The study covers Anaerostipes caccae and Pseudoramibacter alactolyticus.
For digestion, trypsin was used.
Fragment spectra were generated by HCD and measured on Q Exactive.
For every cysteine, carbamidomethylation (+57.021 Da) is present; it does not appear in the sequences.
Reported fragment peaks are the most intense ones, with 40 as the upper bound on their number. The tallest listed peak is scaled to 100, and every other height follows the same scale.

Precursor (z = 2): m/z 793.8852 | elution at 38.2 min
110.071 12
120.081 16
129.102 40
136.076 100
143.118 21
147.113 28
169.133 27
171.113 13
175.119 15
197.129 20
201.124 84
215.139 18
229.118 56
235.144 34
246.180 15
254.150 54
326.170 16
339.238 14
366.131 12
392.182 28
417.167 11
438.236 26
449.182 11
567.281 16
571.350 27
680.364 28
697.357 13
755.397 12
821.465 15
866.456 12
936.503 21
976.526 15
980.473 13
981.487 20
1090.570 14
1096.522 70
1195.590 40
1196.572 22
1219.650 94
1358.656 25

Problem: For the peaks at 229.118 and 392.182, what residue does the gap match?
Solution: With a residue mass of 163.063, tyrosine (Y) matches the gap of 163.064.

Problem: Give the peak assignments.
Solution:
147.113 y1 +K
438.236 y3 +YQ
567.281 y4 +E
680.364 y5 +L
866.456 y7 +SV
981.487 y8 +D
1096.522 y9 +D
1195.590 y10 +V
1358.656 y11 +Y
229.118 b2 +DI
392.182 b3 +Y
129.102 y1-H2O
201.124 a2
136.076 imm. Y

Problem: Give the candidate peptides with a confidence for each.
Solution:
- DIYVDDSVLEYQK: almost certain, 99%